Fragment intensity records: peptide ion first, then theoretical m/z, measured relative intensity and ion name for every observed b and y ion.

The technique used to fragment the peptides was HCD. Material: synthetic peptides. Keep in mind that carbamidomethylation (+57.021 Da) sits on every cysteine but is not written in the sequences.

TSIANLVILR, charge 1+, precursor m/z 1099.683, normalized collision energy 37
175.119 100 y1
189.087 14 b2
288.203 19 y2
302.171 31 b3
373.208 31 b4
401.287 17 y3
487.251 39 b5
500.355 12 y4
600.335 58 b6
613.440 11 y5
699.404 13 b7
727.482 8 y6
798.520 9 y7
998.636 17 y9

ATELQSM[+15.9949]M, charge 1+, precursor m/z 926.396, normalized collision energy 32
173.092 31 b2
297.094 52 y2
302.135 100 b3
384.126 58 y3
415.219 70 b4
512.184 12 y4
543.277 12 b5
625.268 9 y5
630.309 9 b6

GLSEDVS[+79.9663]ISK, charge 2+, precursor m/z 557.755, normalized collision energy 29
147.113 45 y1
171.113 92 b2
234.145 23 y2
258.145 22 b3
347.229 10 y3
472.702 13 y8++
502.214 12 b5
514.227 43 y4
613.296 29 y5
728.323 52 y6
857.365 18 y7
944.397 100 y8

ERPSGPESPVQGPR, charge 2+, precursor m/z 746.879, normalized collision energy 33
175.119 7 y1
272.172 6 y2
286.151 64 b2
329.193 10 y3
420.696 2 b8++
457.252 5 y4
469.222 3 b9++
470.236 5 b4
483.754 5 y9++
512.265 3 y10++
527.257 6 b5
604.307 44 y12++
624.310 2 b6
653.373 17 y6
682.357 100 y13++
740.405 41 y7
753.353 25 b7
840.385 13 b8
869.448 2 y8
966.500 16 y9
1023.522 16 y10
1036.506 13 b10
1110.554 9 y11
1164.564 15 b11
1207.607 85 y12
1221.586 9 b12
1318.639 3 b13

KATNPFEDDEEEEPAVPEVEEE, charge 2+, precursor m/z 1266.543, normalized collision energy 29
148.060 3 y1
277.103 4 y2
406.146 3 y3
415.230 2 b4
505.214 6 y4
659.351 1 b6
703.291 1 b12++
731.309 100 y6
767.813 2 b13++
788.394 3 b7
816.339 3 b14++
830.378 6 y7
851.858 3 b15++
901.415 3 y8
903.421 3 b8
998.468 11 y9
1018.448 3 b9
1147.490 2 b10
1276.533 2 b11
1405.575 2 b12
1534.618 4 b13

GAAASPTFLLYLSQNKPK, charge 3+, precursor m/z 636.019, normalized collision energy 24
129.066 31 b2
136.074 2 Imm-Y
200.103 45 b3
244.166 8 y2
271.140 17 b4
358.172 12 b5
372.261 1 y3
486.303 1 y4
489.274 1 y8++
614.362 2 y5
675.893 2 y11++
701.394 7 y6
726.417 3 y12++
774.943 72 y13++
814.478 5 y7
818.459 100 y14++
853.977 72 y15++
889.496 67 y16++
977.541 6 y8
1090.625 3 y9
1203.710 2 y10

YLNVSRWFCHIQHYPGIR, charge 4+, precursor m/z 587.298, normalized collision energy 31
175.119 8 y1
221.642 4 y4++
277.155 10 b2
345.224 3 y3
371.703 4 y6++
391.198 5 b3
442.277 33 y4
492.275 4 y8++
560.804 3 y9++
605.341 13 y5
619.642 10 y14+++
640.819 3 y10++
652.665 13 y15+++
690.680 100 y16+++
728.374 42 y17+++
742.399 18 y6
802.893 5 b12++
870.458 18 y7
983.542 4 y8

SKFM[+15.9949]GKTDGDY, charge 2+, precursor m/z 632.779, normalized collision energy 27
182.081 21 y1
216.134 71 b2
297.108 10 y2
354.130 6 y3
363.203 18 b3
456.218 12 b8++
469.157 4 y4
484.729 4 b9++
510.238 22 b4
525.216 18 y9++
542.242 99 b10++
567.260 2 b5
570.204 8 y5
589.263 22 y10++
695.354 12 b6
698.299 6 y6
755.321 41 y7
796.402 4 b7
902.356 35 y8
911.429 14 b8
968.451 6 b9
1049.424 100 y9
1083.478 10 b10

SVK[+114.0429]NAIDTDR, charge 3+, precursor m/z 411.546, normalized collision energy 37
175.119 64 y1
187.108 10 b2
290.146 11 y2
391.194 64 y3
429.246 9 b3
506.221 100 y4
543.289 1 b4
614.326 6 b5
619.305 13 y5
690.342 6 y6
804.385 4 y7

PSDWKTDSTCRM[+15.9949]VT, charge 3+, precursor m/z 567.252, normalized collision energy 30
120.066 27 y1
185.092 21 b2
219.134 4 y2
300.119 23 b3
307.650 3 b5++
358.174 7 b6++
392.178 2 y6++
415.688 30 b7++
459.204 4 b8++
486.198 8 b4
522.270 7 y4
607.779 20 y10++
614.293 8 b5
667.793 3 b11++
682.301 17 y5
700.818 35 y11++
741.311 21 b12++
758.332 34 y12++
783.349 14 y6
790.845 19 b13++
801.848 100 y13++
830.368 4 b7
870.381 25 y7
985.408 25 y8
1086.455 24 y9

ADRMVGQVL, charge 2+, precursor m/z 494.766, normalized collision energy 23
132.102 17 y1
231.170 26 y2
343.172 1 b3
379.684 28 b7++
416.250 2 y4
429.219 25 b8++
474.213 2 b4
573.281 17 b5
630.303 5 b6
758.361 100 b7
857.430 37 b8

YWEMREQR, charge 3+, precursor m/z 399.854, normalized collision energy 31
175.119 14 y1
303.178 29 y2
350.150 1 b2
360.185 49 y5++
424.706 59 y6++
432.220 6 y3
517.745 100 y7++